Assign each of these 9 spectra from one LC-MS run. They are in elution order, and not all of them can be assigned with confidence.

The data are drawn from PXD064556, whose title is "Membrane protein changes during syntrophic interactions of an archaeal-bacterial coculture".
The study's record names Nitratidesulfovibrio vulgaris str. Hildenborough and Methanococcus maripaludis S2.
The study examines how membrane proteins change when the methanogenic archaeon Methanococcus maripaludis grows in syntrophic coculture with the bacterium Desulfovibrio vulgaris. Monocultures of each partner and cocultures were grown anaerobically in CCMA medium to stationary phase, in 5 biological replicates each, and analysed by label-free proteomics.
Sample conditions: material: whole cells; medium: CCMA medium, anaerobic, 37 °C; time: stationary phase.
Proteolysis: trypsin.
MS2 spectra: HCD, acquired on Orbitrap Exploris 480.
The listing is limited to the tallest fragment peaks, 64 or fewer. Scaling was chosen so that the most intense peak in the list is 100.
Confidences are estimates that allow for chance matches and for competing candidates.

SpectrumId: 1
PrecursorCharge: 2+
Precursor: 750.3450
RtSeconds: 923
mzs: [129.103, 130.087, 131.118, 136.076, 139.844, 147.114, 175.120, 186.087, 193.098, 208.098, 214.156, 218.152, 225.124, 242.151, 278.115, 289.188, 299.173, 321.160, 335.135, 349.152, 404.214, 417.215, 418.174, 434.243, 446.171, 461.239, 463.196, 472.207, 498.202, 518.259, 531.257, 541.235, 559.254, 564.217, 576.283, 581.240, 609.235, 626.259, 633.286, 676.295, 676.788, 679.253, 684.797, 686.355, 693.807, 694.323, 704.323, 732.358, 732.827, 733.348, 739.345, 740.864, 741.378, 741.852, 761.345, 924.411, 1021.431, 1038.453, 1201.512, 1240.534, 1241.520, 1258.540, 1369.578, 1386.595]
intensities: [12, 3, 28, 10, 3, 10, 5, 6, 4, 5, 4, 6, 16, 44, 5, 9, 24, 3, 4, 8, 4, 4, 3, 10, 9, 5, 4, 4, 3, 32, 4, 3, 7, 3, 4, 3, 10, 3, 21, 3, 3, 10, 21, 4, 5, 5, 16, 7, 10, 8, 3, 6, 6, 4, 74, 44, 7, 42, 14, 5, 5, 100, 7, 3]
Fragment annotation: 147.114 -> y1, 218.152 -> y2, 289.188 -> y3, 404.214 -> y4, 461.239 -> y5, 518.259 -> y6, 633.286 -> y7, 704.323 -> y8, 761.345 -> y9, 924.411 -> y10, 1038.453 -> y11, 1201.512 -> y12, 1258.540 -> y13, 1386.595 -> y14, 693.807 -> y14²⁺, 242.151 -> b2, 299.173 -> b3, 576.283 -> b5, 739.345 -> b6, 129.103 -> y1-H2O, 130.087 -> y1-NH3, 1240.534 -> y13-H2O, 1241.520 -> y13-NH3, 1369.578 -> y14-NH3, 684.797 -> y14-H2O²⁺, 225.124 -> b2-NH3, 559.254 -> b5-NH3, 214.156 -> a2, 186.087 -> internal-QG, 278.115 -> internal-YN, 335.135 -> internal-GYN, 349.152 -> internal-QGY, 463.196 -> internal-QGYN, 498.202 -> internal-GYNY, 136.076 -> immonium Y
Putative peptide: IQGYNYGAN[Deamidated]GGDAAK
Probability: 99%
Not ruled out: none
Intensity explained: 77%
Backbone bonds with an ion: 14 of 14
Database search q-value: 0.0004

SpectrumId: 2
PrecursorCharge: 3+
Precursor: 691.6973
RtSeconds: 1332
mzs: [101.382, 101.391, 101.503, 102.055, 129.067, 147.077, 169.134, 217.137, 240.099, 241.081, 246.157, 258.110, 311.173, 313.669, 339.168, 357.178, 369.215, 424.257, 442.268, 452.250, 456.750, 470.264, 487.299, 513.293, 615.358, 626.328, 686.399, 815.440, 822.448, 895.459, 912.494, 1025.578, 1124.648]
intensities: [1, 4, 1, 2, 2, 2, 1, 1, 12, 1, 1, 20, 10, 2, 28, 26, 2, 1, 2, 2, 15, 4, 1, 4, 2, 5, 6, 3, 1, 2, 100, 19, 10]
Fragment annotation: 626.328 -> y5, 313.669 -> y5²⁺, 822.448 -> y7, 217.137 -> a2, 102.055 -> immonium E
Putative peptide: LMPALHGGGTVESPVPPEQR at M+1
Probability: 50%
Not ruled out: something unlisted (50%)

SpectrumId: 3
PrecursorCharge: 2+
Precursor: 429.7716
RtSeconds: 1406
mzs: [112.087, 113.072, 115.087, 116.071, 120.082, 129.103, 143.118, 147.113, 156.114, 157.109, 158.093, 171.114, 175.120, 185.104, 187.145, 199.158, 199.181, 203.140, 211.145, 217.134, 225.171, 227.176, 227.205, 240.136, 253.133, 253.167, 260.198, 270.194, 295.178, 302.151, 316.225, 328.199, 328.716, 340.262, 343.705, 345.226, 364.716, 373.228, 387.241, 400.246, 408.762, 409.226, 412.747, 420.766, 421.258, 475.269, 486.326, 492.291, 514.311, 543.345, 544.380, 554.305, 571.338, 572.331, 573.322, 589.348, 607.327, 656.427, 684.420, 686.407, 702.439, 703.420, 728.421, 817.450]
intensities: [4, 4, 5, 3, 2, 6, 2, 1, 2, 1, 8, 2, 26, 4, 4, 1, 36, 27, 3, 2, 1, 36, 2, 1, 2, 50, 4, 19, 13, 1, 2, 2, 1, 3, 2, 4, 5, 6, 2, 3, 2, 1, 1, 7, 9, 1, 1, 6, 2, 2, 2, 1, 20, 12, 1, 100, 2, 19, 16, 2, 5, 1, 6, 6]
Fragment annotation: 175.120 -> y1, 345.226 -> y3, 492.291 -> y4, 589.348 -> y5, 295.178 -> y5²⁺, 373.228 -> y6²⁺, 270.194 -> b2, 514.311 -> b4, 571.338 -> b5, 684.420 -> b6, 157.109 -> y1-H2O, 158.093 -> y1-NH3, 328.199 -> y3-NH3, 475.269 -> y4-NH3, 728.421 -> y6-NH3, 364.716 -> y6-NH3²⁺, 253.167 -> b2-NH3, 554.305 -> b5-NH3, 543.345 -> a5, 656.427 -> a6, 420.766 -> prec-H2O²⁺, 421.258 -> prec-NH3²⁺, 143.118 -> internal-GI-CO, 171.114 -> internal-GI, 302.151 -> internal-PFG, 112.087 -> immonium R-NH3, 120.082 -> immonium F
Putative peptide: LRPFGIR
Probability: 99%
Not ruled out: none
Intensity explained: 64%
Backbone bonds with an ion: 6 of 6
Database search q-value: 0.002

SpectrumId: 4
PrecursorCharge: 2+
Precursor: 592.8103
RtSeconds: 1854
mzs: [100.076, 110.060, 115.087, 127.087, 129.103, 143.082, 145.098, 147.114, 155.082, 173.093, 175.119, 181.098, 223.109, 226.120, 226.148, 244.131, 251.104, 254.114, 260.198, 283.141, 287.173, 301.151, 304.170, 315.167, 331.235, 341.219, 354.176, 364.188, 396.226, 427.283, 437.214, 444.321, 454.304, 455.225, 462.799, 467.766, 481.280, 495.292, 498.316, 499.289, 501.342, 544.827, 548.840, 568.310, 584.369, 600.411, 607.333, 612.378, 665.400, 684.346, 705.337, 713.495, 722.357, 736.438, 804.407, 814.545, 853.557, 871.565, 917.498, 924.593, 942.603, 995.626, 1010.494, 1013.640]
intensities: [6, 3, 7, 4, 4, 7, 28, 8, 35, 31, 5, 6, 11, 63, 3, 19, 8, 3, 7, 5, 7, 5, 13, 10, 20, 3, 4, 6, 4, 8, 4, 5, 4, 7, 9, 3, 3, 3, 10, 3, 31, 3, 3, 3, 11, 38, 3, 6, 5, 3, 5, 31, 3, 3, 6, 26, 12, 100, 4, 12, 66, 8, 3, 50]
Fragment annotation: 175.119 -> y1, 607.333 -> y4, 304.170 -> y4²⁺, 722.357 -> y5, 251.104 -> b2, 364.188 -> b3, 1010.494 -> b8, 705.337 -> y5-NH3, 804.407 -> y6-NH3, 223.109 -> a2
Putative peptide: SYLVDEFRR
Probability: 70%
Not ruled out: something unlisted (30%)

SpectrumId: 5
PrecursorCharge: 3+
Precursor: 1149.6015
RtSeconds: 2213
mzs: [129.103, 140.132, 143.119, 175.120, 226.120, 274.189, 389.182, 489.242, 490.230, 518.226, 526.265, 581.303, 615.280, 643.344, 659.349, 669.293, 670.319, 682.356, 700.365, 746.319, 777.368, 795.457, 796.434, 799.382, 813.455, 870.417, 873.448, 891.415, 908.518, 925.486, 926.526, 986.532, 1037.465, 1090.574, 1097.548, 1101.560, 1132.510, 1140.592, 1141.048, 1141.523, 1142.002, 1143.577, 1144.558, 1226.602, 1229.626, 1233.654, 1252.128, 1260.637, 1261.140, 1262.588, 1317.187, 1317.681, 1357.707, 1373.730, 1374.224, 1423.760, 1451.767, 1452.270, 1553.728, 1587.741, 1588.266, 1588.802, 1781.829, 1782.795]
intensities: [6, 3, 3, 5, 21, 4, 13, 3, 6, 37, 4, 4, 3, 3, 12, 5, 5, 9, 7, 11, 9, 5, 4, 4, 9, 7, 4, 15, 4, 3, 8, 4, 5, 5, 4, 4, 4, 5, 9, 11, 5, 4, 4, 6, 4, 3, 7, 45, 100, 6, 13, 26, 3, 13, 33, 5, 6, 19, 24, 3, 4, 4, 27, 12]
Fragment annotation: 175.120 -> y1, 489.242 -> y4, 659.349 -> y6, 873.448 -> y8, 986.532 -> y9, 1101.560 -> y10, 1229.626 -> y11, 1357.707 -> y12, 1090.574 -> y19²⁺, 1260.637 -> y22²⁺, 1317.187 -> y23²⁺, 1373.730 -> y24²⁺, 1451.767 -> y26²⁺, 700.365 -> b8, 813.455 -> b9, 926.526 -> b10, 1252.128 -> y22-NH3²⁺, 526.265 -> b6-H2O, 682.356 -> b8-H2O, 795.457 -> b9-H2O, 796.434 -> b9-NH3, 908.518 -> b10-H2O, 143.119 -> a2, 1143.577 -> prec-NH3³⁺, 669.293 -> internal-PQDNVD, 1261.140 -> y22²⁺ 13C, 1317.681 -> y23²⁺ 13C, 1374.224 -> y24²⁺ 13C, 1452.270 -> y26²⁺ 13C
Putative peptide: GLTGSQGVIIPQDNVDHLMLKQDIVDAVEQGR at M+1
Probability: 85%
Not ruled out: something unlisted (15%)
Intensity explained: 55%
Backbone bonds with an ion: 13 of 31

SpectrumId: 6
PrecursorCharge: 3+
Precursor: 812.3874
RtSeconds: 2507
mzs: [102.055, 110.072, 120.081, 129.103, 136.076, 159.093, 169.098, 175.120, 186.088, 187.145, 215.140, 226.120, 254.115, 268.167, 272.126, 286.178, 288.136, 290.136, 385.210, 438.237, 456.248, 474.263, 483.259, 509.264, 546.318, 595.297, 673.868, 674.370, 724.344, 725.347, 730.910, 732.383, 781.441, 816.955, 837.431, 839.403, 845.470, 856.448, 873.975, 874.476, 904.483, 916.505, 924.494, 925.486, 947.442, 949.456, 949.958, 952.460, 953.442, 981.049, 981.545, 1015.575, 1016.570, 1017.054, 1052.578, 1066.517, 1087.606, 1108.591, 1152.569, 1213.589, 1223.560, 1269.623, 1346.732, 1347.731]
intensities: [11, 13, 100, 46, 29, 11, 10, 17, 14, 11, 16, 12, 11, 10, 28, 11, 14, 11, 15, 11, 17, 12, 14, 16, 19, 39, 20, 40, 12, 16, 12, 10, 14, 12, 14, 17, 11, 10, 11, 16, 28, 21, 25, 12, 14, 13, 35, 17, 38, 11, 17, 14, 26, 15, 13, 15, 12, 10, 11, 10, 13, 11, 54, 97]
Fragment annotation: 175.120 -> y1, 595.297 -> y5, 724.344 -> y6, 837.431 -> y7, 952.460 -> y8, 1152.569 -> y10, 949.456 -> y17²⁺, 186.088 -> b3, 102.055 -> immonium E, 110.072 -> immonium H, 120.081 -> immonium F, 725.347 -> y6 13C, 949.958 -> y17²⁺ 13C
Putative peptide: GGAFGFPAVDDFTSIDLEPGEHR at M+1
Probability: 90%
Not ruled out: none
Intensity explained: 25%
Backbone bonds with an ion: 8 of 22
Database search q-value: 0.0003

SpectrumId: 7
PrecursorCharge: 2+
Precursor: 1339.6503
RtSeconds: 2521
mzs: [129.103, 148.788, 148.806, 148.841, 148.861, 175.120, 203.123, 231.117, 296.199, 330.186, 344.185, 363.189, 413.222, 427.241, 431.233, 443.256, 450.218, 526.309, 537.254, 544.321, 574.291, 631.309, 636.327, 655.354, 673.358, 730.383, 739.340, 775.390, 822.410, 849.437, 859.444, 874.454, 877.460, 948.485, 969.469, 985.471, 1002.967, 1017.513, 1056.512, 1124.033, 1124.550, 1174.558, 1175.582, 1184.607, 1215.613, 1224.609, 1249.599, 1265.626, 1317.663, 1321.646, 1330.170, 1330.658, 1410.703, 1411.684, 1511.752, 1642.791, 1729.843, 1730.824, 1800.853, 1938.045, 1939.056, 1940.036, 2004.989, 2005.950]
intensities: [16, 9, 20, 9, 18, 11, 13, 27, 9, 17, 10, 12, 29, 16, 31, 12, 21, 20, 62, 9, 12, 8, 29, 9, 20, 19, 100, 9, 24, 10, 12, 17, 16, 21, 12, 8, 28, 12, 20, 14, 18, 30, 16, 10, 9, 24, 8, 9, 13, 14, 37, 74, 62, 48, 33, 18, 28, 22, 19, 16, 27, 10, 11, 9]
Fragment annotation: 363.189 -> y3, 450.218 -> y4, 537.254 -> y5, 636.327 -> y6, 822.410 -> y7, 969.469 -> y8, 1056.512 -> y9, 1184.607 -> y10, 1410.703 -> y12, 1511.752 -> y13, 1642.791 -> y14, 1729.843 -> y15, 1800.853 -> y16, 1002.967 -> y18²⁺, 1124.033 -> y20²⁺, 1174.558 -> y21²⁺, 231.117 -> b2, 330.186 -> b3, 431.233 -> b4, 544.321 -> b5, 673.358 -> b6, 730.383 -> b7, 877.460 -> b8, 948.485 -> b9, 129.103 -> y1-H2O, 413.222 -> b4-H2O, 526.309 -> b5-H2O, 655.354 -> b6-H2O, 859.444 -> b8-H2O, 1017.513 -> b10-H2O, 1249.599 -> b12-H2O, 203.123 -> a2, 1330.658 -> prec-NH3²⁺, 344.185 -> internal-TLE
Putative peptide: MVVTLEGFASMTPEKSFWVSSSEK at M+1
Probability: 99%
Not ruled out: none
Intensity explained: 59%
Backbone bonds with an ion: 19 of 23
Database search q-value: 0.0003

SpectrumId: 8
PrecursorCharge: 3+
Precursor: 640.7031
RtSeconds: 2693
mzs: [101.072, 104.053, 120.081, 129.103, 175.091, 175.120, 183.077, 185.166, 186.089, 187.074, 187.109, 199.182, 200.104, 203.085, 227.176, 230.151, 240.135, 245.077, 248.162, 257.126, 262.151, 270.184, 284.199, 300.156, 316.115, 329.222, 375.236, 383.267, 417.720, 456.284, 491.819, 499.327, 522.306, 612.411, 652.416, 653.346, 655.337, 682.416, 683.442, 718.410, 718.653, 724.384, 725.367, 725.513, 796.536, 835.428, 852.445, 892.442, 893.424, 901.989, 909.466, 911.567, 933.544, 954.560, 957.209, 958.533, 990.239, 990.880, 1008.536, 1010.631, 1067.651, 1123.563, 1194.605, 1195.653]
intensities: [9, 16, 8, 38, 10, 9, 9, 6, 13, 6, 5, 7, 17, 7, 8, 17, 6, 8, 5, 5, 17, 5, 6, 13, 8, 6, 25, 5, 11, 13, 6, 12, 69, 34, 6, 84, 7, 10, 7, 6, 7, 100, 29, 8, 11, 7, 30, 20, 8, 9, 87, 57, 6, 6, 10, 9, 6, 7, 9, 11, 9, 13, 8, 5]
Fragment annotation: 175.120 -> y1, 262.151 -> y2, 375.236 -> y3, 522.306 -> y4, 653.346 -> y5, 724.384 -> y6, 852.445 -> y7, 909.466 -> y8, 1008.536 -> y9, 1123.563 -> y10, 1194.605 -> y11, 230.151 -> b2, 329.222 -> b3, 499.327 -> b5, 612.411 -> b6, 796.536 -> b8, 911.567 -> b9, 456.284 -> b9²⁺, 1010.631 -> b10, 1067.651 -> b11, 417.720 -> y7-H2O²⁺, 892.442 -> y8-NH3, 175.091 -> internal-AM-CO, 186.089 -> internal-GQ, 187.074 -> internal-AD, 199.182 -> internal-LI-CO, 200.104 -> internal-QA, 203.085 -> internal-AM, 227.176 -> internal-LI, 257.126 -> internal-GQA, 270.184 -> internal-VGL, 284.199 -> internal-GLI, 300.156 -> internal-LAD, 383.267 -> internal-VGLI, 101.072 -> immonium Q, 104.053 -> immonium M, 120.081 -> immonium F
Putative peptide: TKVGLILADVGQAMFLSR at M+1
Probability: 99%
Not ruled out: none
Intensity explained: 76%
Backbone bonds with an ion: 15 of 17
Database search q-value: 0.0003

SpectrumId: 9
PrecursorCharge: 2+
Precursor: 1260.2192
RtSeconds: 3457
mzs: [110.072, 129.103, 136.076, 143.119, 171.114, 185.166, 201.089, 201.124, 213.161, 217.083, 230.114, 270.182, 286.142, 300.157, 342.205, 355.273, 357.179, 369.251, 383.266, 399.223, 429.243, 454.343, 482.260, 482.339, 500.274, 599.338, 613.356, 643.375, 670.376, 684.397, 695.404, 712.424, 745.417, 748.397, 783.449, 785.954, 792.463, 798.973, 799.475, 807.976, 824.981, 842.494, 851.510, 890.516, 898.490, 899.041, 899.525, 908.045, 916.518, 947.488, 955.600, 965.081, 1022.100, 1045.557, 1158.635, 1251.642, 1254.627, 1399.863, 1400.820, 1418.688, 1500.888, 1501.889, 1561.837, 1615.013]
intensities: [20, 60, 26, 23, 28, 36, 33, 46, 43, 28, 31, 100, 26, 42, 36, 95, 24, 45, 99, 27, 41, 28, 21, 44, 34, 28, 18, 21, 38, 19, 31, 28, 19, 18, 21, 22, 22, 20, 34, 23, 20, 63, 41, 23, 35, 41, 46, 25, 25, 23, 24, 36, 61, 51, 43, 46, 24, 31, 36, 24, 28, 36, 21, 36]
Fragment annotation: 213.161 -> b2, 270.182 -> b3, 383.266 -> b4, 482.339 -> b5, 712.424 -> b7, 783.449 -> b8, 898.490 -> b9, 1045.557 -> b10, 1158.635 -> b11, 1500.888 -> b14, 217.083 -> y2-H2O, 798.973 -> b15-NH3²⁺, 842.494 -> b16-NH3²⁺, 899.041 -> b17-NH3²⁺, 185.166 -> a2, 355.273 -> a4, 454.343 -> a5, 286.142 -> internal-DAV, 300.157 -> internal-LDA, 342.205 -> internal-LLD, 357.179 -> internal-DAVA, 369.251 -> internal-VGIV, 399.223 -> internal-LDAV, 799.475 -> b15-NH3²⁺ 13C, 1501.889 -> b14 13C
Putative peptide: LVGIVTEADFLKLTISLLDAVAES at M+2
Probability: 90%
Not ruled out: none
Intensity explained: 48%
Backbone bonds with an ion: 10 of 23
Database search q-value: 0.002